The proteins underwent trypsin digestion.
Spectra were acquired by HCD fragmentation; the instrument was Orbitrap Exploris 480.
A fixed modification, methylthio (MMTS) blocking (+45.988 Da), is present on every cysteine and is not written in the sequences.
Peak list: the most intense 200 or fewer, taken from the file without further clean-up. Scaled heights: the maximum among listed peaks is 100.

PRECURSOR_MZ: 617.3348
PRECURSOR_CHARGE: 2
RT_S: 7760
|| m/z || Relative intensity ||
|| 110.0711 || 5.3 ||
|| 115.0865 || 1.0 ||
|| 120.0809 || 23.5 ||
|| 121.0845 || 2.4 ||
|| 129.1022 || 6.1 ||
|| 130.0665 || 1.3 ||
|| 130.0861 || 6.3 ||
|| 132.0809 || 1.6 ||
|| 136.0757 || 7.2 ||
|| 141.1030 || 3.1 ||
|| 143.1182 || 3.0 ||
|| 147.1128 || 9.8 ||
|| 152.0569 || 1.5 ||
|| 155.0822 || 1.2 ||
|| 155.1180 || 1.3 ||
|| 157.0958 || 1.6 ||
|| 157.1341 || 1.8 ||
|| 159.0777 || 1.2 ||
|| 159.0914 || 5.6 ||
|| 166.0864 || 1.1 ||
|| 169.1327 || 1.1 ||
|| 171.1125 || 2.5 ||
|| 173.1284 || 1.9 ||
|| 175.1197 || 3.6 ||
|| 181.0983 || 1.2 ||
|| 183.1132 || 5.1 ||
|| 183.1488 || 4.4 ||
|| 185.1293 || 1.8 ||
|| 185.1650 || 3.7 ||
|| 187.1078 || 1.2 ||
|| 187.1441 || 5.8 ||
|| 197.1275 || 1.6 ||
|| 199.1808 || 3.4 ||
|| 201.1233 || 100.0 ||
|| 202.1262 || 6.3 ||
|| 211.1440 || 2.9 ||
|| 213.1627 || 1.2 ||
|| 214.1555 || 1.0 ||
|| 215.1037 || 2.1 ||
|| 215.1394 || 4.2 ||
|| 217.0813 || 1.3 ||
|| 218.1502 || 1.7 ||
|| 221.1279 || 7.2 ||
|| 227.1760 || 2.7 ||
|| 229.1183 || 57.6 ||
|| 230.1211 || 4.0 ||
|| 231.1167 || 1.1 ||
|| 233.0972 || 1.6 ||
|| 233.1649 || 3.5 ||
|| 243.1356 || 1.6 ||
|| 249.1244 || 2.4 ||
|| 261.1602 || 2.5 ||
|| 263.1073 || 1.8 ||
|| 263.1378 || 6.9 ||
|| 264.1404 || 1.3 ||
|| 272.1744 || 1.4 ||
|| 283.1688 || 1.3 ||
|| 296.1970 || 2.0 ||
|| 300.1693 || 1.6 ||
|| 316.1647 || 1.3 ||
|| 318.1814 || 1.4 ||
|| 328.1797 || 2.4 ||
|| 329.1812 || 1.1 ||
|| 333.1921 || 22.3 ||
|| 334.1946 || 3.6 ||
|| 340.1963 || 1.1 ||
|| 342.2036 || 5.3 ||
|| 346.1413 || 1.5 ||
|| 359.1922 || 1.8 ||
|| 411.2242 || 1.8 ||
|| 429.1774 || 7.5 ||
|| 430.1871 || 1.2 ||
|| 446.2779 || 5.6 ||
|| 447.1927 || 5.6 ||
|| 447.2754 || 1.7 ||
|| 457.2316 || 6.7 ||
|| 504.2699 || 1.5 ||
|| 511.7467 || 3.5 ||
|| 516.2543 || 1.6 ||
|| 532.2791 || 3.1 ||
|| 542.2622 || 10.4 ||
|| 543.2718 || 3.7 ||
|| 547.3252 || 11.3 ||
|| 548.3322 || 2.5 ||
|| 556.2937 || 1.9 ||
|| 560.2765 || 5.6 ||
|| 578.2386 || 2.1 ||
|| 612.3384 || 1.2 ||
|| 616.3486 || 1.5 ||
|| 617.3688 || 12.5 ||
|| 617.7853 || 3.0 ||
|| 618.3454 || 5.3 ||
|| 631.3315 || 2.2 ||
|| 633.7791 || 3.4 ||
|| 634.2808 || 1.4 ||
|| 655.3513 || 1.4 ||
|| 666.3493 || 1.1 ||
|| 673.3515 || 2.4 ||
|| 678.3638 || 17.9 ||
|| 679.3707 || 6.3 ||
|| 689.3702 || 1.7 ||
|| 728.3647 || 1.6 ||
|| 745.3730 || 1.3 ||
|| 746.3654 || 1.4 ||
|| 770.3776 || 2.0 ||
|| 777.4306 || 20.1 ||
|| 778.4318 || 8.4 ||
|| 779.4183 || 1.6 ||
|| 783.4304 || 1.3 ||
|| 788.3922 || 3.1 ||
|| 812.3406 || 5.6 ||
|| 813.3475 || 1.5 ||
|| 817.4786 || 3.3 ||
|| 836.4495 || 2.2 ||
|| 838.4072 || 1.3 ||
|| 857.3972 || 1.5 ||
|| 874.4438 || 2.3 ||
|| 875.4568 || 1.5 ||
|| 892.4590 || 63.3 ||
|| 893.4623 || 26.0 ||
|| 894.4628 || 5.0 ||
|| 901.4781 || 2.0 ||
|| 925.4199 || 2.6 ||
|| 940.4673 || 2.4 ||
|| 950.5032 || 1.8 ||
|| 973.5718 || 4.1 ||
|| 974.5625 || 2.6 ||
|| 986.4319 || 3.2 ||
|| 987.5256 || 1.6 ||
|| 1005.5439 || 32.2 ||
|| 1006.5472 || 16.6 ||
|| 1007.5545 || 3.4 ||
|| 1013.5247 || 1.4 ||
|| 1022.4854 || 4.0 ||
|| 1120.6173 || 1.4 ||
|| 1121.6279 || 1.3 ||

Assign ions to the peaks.
ion	m/z
y1+ +K	147.1128
y2+ +W	333.1921
y3+ +L	446.2779
y4+ +T	547.3252
y5+ +M	678.3638
y6+ +V	777.4306
y7+ +D	892.4590
y8+ +I	1005.5439
b2+ +DL	229.1183
b3+ +I	342.2036
b4+ +D	457.2316
b5+ +V	556.2937
b7+ +MT	788.3922
b8+ +L	901.4781
y1-H2O+	129.1022
y1-NH3+	130.0861
y2-NH3+	316.1647
y7-H2O+	874.4438
y8-H2O+	987.5256
b7-H2O+	770.3776
a2+	201.1233
internal-DV-CO	187.1078
internal-TL-CO	187.1441
internal-TL-H2O	197.1275
internal-LI-CO	199.1808
internal-DV	215.1037
internal-TL	215.1394
internal-LI	227.1760
internal-VM	231.1167
internal-MT	233.0972
internal-LW-CO	272.1744
internal-LW	300.1693
internal-DVM	346.1413
internal-DVMT	447.1927
immonium W	159.0914
a2+ isotope	202.1262
b2+ isotope	230.1211
y2+ isotope	334.1946
y4+ isotope	548.3322
y5+ isotope	679.3707
y6+ isotope	778.4318
y7+ isotope	893.4623
y7+ 2nd isotope	894.4628
y8+ isotope	1006.5472
y8+ 2nd isotope	1007.5545

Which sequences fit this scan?
DLIDVMTLWK - 99%

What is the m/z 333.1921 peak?
For m/z 333.1921, the assignment is y2+: the last 2 residues (WK), charge 1+.

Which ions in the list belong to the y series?
y1, y2, y3, y4, y5, y6, y7 and y8.